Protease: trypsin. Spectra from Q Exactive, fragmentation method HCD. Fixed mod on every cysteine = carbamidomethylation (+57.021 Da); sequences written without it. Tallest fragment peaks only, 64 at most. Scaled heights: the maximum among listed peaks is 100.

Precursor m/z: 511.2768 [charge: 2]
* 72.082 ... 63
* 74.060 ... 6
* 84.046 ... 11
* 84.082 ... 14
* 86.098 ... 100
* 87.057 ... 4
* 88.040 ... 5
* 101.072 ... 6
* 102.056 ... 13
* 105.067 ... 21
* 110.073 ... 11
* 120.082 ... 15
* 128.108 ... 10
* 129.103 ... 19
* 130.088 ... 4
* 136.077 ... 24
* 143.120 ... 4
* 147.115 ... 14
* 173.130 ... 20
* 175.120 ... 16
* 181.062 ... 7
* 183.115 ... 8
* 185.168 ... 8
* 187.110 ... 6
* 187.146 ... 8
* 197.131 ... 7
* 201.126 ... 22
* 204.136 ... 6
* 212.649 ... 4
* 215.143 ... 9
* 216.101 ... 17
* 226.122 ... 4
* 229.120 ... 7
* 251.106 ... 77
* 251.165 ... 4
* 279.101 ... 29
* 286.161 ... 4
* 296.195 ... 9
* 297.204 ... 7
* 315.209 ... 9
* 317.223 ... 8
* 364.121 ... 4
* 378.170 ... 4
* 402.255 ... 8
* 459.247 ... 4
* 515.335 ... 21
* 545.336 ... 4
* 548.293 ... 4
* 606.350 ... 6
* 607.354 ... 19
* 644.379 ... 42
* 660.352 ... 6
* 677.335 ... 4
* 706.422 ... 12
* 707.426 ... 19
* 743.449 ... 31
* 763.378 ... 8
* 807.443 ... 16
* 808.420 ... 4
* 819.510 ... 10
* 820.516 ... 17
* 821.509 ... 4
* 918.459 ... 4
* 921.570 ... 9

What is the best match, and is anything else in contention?
DYVELVQR (confidence 95%)

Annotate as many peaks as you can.
y1 at 175.120, y3 at 402.255, y4 at 515.335, y5 at 644.379, y6 at 743.449, b2 at 279.101, b3 at 378.170, a1 at 88.040, a2 at 251.106, int VE-CO at 201.126, int VE at 229.120, immonium V at 72.082, immonium E-H2O at 84.046, immonium L/I at 86.098, immonium Q at 101.072, immonium E at 102.056, immonium Y at 136.077

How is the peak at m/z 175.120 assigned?
The peak at m/z 175.120 is y1: the last residue (R), charge 1+.